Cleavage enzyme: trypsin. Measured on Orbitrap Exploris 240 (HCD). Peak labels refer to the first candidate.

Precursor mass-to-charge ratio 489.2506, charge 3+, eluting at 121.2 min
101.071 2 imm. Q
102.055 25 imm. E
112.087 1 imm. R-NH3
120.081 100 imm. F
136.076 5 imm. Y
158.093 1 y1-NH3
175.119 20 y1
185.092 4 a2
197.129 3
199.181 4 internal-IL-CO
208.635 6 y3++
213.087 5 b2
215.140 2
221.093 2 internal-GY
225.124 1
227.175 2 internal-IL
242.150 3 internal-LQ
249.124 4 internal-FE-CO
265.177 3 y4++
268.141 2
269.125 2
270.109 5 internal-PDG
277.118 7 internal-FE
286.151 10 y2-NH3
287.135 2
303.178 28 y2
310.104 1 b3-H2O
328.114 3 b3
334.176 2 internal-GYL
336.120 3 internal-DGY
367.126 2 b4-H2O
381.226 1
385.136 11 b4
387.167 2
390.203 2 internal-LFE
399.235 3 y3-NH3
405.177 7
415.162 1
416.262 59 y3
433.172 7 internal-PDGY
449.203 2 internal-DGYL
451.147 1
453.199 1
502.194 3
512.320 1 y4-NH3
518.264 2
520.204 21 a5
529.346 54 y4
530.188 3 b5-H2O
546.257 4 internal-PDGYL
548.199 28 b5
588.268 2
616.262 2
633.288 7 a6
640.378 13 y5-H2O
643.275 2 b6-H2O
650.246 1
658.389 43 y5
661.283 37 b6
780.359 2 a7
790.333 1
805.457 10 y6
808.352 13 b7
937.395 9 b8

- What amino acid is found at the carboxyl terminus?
  Arginine, written R.

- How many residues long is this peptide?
  12 residues.

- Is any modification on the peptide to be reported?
  No, nothing to report.

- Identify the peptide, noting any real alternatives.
  DPDGYLFEILQR
P(correct): 99%